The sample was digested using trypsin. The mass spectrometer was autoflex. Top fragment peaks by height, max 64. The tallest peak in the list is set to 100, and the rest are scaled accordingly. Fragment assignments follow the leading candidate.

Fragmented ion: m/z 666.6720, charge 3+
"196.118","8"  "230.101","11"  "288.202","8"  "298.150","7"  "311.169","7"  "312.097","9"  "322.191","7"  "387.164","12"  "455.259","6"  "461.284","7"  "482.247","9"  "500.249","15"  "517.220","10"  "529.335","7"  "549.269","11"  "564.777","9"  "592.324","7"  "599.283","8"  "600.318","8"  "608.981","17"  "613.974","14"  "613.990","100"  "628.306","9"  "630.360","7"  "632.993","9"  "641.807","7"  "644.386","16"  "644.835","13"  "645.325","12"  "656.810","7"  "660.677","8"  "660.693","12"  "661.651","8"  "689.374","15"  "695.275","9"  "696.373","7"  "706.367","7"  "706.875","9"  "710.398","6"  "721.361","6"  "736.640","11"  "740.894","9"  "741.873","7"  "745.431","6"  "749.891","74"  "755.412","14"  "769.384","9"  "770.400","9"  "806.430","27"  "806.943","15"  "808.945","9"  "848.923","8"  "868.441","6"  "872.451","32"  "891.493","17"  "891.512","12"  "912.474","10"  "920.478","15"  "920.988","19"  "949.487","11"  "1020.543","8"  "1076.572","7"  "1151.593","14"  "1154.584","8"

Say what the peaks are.
529.335 → y4
322.191 → y5²⁺
891.512 → y7
1020.543 → y8
1151.593 → y9
644.835 → y10²⁺
749.891 → y12²⁺
806.430 → y13²⁺
920.478 → y15²⁺
613.990 → y15³⁺
632.993 → y16³⁺
387.164 → b4
500.249 → b5
710.398 → b7
912.474 → b16²⁺
740.894 → y12-H2O²⁺
482.247 → b5-H2O
660.677 → precursor-H2O³⁺
461.284 → internal-LPIH
689.374 → internal-PMLPIH
920.988 → y15²⁺ M+1

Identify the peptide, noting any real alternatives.
TGPMLPIHMEFTNILQR, confident